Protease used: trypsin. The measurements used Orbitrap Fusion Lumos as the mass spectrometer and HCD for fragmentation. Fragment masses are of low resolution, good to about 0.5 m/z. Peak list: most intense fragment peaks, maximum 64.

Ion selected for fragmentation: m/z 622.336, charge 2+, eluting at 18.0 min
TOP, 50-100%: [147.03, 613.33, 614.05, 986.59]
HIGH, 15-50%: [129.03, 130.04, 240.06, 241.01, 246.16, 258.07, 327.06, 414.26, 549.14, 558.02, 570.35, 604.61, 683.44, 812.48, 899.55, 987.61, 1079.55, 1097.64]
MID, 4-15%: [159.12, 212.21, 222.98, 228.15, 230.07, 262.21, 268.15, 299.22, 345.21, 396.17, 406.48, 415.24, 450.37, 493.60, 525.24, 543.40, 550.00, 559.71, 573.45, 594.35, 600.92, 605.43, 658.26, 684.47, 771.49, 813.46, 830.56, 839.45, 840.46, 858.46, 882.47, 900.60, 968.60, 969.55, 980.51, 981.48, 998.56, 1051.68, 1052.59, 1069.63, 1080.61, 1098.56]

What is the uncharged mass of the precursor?
1242.657 Da, obtained as 2 × (m/z − 1.00728).

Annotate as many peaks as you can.
147.03 -> y1 +K, 246.16 -> y2 +V, 414.26 -> y4 +PA, 570.35 -> y5 +R, 683.44 -> y6 +L, 812.48 -> y7 +E, 899.55 -> y8 +S, 450.37 -> y8²⁺, 986.59 -> y9 +S, 558.02 -> y10²⁺ +Q, 258.07 -> b2 +EQ, 345.21 -> b3 +S, 998.56 -> b9, 1097.64 -> b10 +V, 129.03 -> y1-H2O, 228.15 -> y2-H2O, 299.22 -> y3-H2O, 396.17 -> y4-H2O, 882.47 -> y8-NH3, 968.60 -> y9-H2O, 969.55 -> y9-NH3, 240.06 -> b2-H2O, 327.06 -> b3-H2O, 980.51 -> b9-H2O, 1079.55 -> b10-H2O, 230.07 -> a2, 1069.63 -> a10, 613.33 -> prec-H2O²⁺, 684.47 -> y6+i, 813.46 -> y7+i, 900.60 -> y8+i, 987.61 -> y9+i, 1098.56 -> b10+i

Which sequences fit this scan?
EQSSELRPAVK
Estimated confidence: near certain, 99%

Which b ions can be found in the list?
b2, b3, b9 and b10.